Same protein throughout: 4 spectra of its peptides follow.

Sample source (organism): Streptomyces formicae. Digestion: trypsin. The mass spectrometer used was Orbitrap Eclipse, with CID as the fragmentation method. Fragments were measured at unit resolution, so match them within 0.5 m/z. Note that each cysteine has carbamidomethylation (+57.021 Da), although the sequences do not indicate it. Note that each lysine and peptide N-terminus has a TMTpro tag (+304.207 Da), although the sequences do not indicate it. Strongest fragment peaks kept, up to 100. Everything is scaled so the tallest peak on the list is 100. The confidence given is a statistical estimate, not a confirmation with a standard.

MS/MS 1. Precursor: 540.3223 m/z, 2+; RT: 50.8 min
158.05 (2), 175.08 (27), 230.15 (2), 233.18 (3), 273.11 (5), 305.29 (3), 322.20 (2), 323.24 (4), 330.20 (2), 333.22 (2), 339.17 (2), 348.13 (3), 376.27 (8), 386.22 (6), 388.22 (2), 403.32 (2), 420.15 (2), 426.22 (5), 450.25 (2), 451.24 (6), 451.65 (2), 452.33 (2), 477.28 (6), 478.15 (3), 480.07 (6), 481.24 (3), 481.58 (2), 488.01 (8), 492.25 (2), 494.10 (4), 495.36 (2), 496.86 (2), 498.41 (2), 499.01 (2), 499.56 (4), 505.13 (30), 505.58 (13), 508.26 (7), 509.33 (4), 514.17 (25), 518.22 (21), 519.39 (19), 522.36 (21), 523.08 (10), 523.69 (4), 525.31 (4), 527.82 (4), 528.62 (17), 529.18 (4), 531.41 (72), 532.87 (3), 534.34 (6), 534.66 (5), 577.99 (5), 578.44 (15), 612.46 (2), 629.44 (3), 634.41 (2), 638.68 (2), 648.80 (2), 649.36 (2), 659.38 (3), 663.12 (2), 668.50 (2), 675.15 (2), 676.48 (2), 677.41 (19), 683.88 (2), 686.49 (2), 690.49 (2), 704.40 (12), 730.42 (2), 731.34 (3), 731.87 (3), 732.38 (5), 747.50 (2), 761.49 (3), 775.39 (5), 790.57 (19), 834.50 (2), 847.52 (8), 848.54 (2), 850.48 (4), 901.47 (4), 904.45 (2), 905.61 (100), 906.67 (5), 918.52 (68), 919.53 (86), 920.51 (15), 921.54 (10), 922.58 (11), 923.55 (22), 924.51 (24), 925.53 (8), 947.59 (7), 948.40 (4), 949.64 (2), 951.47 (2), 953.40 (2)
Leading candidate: ATTVLDR (0.98)
Annotation: y1 = 175.08; y2-NH3 = 273.11; b1 = 376.27; y3-NH3 = 386.22; y3 = 403.32; b2 = 477.28; p-H2O 2+ = 531.41; b3 = 578.44; b4-H2O = 659.38; b4 = 677.41; y6 = 704.40; b5 = 790.57; b6 = 905.61; b6 M+1 = 906.67

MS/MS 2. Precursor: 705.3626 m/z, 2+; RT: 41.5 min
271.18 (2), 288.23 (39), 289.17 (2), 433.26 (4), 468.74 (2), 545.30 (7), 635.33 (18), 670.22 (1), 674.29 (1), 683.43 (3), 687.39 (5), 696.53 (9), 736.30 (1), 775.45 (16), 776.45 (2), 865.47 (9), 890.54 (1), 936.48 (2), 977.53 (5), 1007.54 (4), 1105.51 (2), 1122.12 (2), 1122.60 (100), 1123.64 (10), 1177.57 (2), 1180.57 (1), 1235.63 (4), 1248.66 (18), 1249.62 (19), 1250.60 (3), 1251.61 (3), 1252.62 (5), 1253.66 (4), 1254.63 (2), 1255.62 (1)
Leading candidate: QSDTEAADLR (0.99)
Annotation: y2-NH3 = 271.18; y2 = 288.23; b1 = 433.26; y5 = 545.30; b3 = 635.33; p-H2O 2+ = 696.53; y7 = 775.45; y7 M+1 = 776.45; b5 = 865.47; b6 = 936.48; y9 = 977.53; b7 = 1007.54; b8-NH3 = 1105.51; b8 = 1122.60; b8 M+1 = 1123.64; b9 = 1235.63

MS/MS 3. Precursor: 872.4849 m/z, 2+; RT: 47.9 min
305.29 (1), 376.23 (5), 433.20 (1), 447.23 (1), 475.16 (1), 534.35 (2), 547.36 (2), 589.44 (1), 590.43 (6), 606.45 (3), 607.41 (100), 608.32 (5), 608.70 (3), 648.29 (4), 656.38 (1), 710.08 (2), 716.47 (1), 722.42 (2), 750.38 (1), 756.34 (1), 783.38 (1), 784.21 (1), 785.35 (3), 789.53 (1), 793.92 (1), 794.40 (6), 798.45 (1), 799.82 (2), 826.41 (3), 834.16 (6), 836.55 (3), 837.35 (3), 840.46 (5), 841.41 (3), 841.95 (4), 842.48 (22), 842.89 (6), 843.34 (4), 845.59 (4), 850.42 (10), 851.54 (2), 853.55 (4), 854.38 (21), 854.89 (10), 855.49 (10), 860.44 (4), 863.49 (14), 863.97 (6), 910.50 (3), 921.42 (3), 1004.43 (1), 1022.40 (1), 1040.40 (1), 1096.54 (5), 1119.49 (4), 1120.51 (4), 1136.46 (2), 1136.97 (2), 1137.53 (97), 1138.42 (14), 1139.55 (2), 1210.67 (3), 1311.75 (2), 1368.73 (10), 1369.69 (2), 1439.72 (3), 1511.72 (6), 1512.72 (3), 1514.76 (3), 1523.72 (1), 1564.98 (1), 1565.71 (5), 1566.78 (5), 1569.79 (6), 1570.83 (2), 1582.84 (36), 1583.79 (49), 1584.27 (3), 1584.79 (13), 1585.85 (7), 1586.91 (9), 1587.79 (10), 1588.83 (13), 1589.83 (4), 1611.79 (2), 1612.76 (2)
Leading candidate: AGTNWSTDKR (0.99)
Annotation: b1 = 376.23; b3 = 534.35; y2-NH3 = 590.43; y2 = 607.41; y2 M+1 = 608.32; b4 = 648.29; y3 = 722.42; p-H2O 2+ = 863.49; y5 = 910.50; b6 = 921.42; y6 = 1096.54; b8-H2O = 1119.49; b8 = 1137.53; b8 M+1 = 1138.42; y7 = 1210.67; y8 = 1311.75; y9 = 1368.73; y9 M+1 = 1369.69; b9 = 1569.79; b9 M+1 = 1570.83

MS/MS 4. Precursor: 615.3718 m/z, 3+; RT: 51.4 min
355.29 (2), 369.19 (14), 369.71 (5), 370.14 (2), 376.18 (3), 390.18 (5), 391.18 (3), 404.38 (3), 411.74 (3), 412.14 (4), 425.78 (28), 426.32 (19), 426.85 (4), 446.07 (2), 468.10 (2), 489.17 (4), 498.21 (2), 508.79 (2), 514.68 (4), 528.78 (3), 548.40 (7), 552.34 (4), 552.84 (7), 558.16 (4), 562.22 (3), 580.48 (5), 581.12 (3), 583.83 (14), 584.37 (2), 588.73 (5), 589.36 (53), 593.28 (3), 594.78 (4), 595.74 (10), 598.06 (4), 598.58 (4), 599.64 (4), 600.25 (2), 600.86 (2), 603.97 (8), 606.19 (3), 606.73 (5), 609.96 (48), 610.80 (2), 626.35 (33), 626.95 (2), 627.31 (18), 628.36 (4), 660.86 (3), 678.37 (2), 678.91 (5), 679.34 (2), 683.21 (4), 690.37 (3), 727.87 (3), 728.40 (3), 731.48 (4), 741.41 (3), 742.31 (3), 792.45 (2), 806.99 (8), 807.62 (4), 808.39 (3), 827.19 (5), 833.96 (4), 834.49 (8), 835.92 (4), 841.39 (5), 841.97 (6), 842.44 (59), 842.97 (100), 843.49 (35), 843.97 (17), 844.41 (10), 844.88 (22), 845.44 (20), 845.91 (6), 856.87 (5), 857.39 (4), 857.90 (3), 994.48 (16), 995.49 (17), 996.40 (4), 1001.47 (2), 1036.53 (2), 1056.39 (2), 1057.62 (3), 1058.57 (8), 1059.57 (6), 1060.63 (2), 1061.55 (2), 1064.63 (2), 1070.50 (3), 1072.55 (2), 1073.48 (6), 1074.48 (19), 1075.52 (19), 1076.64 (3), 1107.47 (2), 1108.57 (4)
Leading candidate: KLPGVDHVAGSR (0.99)
Annotation: b1 2+ = 369.19; y4 = 390.18; b2 2+ = 425.78; b6 2+ = 609.96; y6 = 626.35; y7 = 741.41; y10 = 994.48

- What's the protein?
  Putative ABC transporter integral membrane protein (KY5_0645, A0A291Q2B4).

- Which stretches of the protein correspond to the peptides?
  ATTVLDR (103-109), AGTNWSTDKR (110-119), QSDTEAADLR (251-260), KLPGVDHVAGSR (546-557).

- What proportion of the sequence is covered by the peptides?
  5% of the sequence (39 out of 837 residues).